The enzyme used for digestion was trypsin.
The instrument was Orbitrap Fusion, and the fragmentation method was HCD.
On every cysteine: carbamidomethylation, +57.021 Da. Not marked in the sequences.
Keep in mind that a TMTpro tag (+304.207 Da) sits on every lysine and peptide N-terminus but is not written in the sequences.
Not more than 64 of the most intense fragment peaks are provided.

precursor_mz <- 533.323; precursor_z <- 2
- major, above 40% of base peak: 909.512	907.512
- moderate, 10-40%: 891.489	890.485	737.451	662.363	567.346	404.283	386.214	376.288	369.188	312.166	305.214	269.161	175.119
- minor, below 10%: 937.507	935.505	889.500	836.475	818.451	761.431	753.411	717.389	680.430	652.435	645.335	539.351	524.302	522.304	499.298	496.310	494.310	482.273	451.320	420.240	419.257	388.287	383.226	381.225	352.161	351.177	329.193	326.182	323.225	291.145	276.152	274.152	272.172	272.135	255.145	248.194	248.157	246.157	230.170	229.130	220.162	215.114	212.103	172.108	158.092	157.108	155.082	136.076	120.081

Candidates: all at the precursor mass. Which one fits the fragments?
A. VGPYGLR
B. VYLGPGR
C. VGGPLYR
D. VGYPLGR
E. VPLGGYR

B. Matched b and y ions per candidate: 3 for A, 9 for B, 3 for C, 3 for D and 3 for E.

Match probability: 95%
Peaks accounted for: 136.076 -> immonium Y; 157.108 -> y1-H2O; 158.092 -> y1-NH3; 175.119 -> y1; 212.103 -> internal GPG; 215.114 -> y2-NH3; 305.214 -> tag ion; 312.166 -> y3-NH3; 329.193 -> y3; 369.188 -> y4-NH3; 376.288 -> a1; 386.214 -> y4; 404.283 -> b1; 482.273 -> y5-NH3; 499.298 -> y5; 539.351 -> a2; 567.346 -> b2; 645.335 -> y6-NH3; 652.435 -> a3; 662.363 -> y6; 680.430 -> b3; 737.451 -> b4